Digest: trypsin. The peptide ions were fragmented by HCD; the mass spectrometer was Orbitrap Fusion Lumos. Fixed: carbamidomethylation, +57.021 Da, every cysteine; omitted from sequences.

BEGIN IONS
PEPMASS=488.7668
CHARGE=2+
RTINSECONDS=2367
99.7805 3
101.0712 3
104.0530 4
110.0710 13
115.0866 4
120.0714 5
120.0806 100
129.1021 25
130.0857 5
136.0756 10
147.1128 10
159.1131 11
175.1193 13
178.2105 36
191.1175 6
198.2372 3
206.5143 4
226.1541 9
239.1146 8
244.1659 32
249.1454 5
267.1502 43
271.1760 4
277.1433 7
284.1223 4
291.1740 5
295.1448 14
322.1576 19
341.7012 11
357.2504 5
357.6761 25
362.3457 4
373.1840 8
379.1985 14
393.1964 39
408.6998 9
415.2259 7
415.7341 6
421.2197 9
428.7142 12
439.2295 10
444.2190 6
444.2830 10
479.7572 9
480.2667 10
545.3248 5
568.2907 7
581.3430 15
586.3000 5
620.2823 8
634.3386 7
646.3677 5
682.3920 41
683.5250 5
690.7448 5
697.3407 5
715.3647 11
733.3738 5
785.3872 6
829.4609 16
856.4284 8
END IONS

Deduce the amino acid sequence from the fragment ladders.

Given a precursor m/z of 488.7668 and a charge of 2+, the neutral mass equals 975.519 Da.

y series, C-terminal end first, starting from the mass of water plus a proton (19.018):
y1 147.1128: +128.0950 = K
y2 244.1659: +97.0531 = P
y3 357.2504: +113.0845 = L/I
y4 444.2830: +87.0326 = S
y5 581.3430: +137.0600 = H
y6 682.3920: +101.0490 = T
y7 829.4609: +147.0689 = F
MH+ exceeds the last y ion by 147.07, corresponding to F

From a start of one proton (1.007), the b ions read from the N-terminal end:
b2 295.1448: +294.1375 = a gap consistent with F + F
b? 620.2823: +325.1375 = an unresolved gap
b? 733.3738: +113.0915 = L/I
Beyond the last b ion, up to the whole peptide (MH+, less water): 225.14 = possibly K + P

Peptide matched to the spectrum: FFTHSLPK, computed mass 975.518 Da. The steps do not tell L from I, so the letters chosen there are not shown by the ladders.

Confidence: near certain, 99%
Assignments:
110.0710 → immonium H
120.0806 → immonium F
129.1021 → y1-H2O
130.0857 → y1-NH3
147.1128 → y1
226.1541 → y2-H2O
239.1146 → internal TH
244.1659 → y2
267.1502 → a2
291.1740 → y5++
295.1448 → b2
341.7012 → y6++
357.2504 → y3
415.2259 → y7++
439.2295 → internal THSL
444.2830 → y4
479.7572 → parent-H2O++
581.3430 → y5
620.2823 → b5
682.3920 → y6
715.3647 → b6-H2O
733.3738 → b6
829.4609 → y7